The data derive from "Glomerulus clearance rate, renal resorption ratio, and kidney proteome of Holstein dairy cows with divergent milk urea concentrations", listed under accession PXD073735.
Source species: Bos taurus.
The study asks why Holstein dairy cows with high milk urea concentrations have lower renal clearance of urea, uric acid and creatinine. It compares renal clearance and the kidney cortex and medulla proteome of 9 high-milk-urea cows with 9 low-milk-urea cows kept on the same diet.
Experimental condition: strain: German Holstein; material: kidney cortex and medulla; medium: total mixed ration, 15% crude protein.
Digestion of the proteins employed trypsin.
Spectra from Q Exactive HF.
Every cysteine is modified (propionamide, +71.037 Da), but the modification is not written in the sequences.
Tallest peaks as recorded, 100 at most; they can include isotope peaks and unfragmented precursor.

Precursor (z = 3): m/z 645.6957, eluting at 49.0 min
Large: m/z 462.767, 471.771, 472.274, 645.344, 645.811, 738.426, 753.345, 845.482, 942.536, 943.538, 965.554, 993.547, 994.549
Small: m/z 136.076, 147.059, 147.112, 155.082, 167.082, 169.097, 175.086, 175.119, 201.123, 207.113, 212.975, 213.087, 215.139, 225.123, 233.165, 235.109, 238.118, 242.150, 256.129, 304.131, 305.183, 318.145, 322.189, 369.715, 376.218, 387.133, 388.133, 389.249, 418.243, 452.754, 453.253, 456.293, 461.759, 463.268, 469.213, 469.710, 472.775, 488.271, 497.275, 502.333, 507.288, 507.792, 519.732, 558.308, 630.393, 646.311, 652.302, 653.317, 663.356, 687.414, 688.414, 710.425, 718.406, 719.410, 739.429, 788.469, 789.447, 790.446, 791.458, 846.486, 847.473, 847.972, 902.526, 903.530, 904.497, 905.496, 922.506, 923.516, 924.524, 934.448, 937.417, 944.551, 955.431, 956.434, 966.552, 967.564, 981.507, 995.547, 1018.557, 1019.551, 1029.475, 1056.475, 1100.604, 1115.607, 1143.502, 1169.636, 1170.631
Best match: LQTRPAAPSAPGTGQLTLR
Conf.: 99%
Could also be: -
Modified residues: none
Monoisotopic mass: 1934.0698 Da
Matched intensity: 66%
Protein: Synaptic vesicle membrane protein VAT-1 homolog (VAT1, F1MUP9)
Position in protein: 73-91
Species: Bos taurus
Peaks accounted for: int PG at 155.08, int PA at 169.10, y1 at 175.12, int LT at 215.14, b2-17 at 225.12, int APS-18 at 238.12, b2 at 242.15, int APS at 256.13, b7(2+) at 369.72, y3 at 389.25, b8(2+) at 418.24, b9-18(2+) at 452.75, b9-18(2+) isotope at 453.25, b9(2+) at 461.76, y9-18(2+) at 462.77, y9-18(2+) isotope at 463.27, y9(2+) at 471.77, y9(2+) isotope at 472.27, y9(2+) 2nd isotope at 472.78, b10-18(2+) at 488.27, b10(2+) at 497.28, y4 at 502.33, y10(2+) at 507.29, y10(2+) isotope at 507.79, y5 at 630.39, y6 at 687.41, y6 isotope at 688.41, a7 at 710.43, b7 at 738.43, b7 isotope at 739.43, y7 at 788.47, y8 at 845.48, y8 isotope at 846.49, y17(2+) at 847.47, y17(2+) isotope at 847.97, b9-18 at 904.50, b9-18 isotope at 905.50, b9 at 922.51, b9 isotope at 923.52, y9-18 at 924.52, y9 at 942.54, y9 isotope at 943.54, a10 at 965.55, a10 isotope at 966.55, b10 at 993.55, b10 isotope at 994.55, b10 2nd isotope at 995.55, y11 at 1100.60
Probably mixed in: CPDIATQLAGTK (2+, m/z 644.83): y1 at 147.11, y3 at 305.18, y4 at 376.22, b3 at 387.13, y7 at 718.41, y8 at 789.45, y9 at 902.53